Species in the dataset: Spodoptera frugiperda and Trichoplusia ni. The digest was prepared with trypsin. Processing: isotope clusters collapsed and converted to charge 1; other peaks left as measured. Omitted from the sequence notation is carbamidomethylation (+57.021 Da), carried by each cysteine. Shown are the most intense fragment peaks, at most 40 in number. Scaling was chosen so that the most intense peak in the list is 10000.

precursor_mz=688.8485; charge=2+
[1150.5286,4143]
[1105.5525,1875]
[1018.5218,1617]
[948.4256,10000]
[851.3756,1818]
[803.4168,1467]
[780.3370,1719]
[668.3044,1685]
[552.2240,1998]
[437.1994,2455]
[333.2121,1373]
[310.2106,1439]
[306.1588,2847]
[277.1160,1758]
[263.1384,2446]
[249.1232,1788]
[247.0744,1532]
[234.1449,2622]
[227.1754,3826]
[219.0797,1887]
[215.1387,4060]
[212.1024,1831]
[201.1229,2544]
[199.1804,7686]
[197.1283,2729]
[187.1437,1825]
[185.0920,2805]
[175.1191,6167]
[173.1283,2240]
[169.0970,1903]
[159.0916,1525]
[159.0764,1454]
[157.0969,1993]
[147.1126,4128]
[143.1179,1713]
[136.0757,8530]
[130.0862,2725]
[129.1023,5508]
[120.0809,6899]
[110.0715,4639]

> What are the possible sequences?
ILTTPAIDDMMR, secure

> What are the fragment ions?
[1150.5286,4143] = y10
[1105.5525,1875] = unassigned
[1018.5218,1617] = unassigned
[948.4256,10000] = y8
[851.3756,1818] = y7
[803.4168,1467] = unassigned
[780.3370,1719] = y6
[668.3044,1685] = unassigned
[552.2240,1998] = y4
[437.1994,2455] = y3
[333.2121,1373] = unassigned
[310.2106,1439] = b3-H2O
[306.1588,2847] = y2
[277.1160,1758] = unassigned
[263.1384,2446] = unassigned
[249.1232,1788] = unassigned
[247.0744,1532] = unassigned
[234.1449,2622] = unassigned
[227.1754,3826] = b2
[219.0797,1887] = unassigned
[215.1387,4060] = unassigned
[212.1024,1831] = unassigned
[201.1229,2544] = unassigned
[199.1804,7686] = a2
[197.1283,2729] = unassigned
[187.1437,1825] = unassigned
[185.0920,2805] = unassigned
[175.1191,6167] = y1
[173.1283,2240] = unassigned
[169.0970,1903] = unassigned
[159.0916,1525] = unassigned
[159.0764,1454] = unassigned
[157.0969,1993] = unassigned
[147.1126,4128] = unassigned
[143.1179,1713] = unassigned
[136.0757,8530] = unassigned
[130.0862,2725] = unassigned
[129.1023,5508] = unassigned
[120.0809,6899] = unassigned
[110.0715,4639] = unassigned

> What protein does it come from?
Bifunctional lysine-specific demethylase and histidyl-hydroxylase (LOC118276147, A0A9R0DEH1, Spodoptera frugiperda), residues 199 to 210 (shared; other genes: 1).

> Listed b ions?
b2.

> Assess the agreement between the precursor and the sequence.
Using the theoretical m/z of 688.8493, one obtains an error of -1.1 ppm.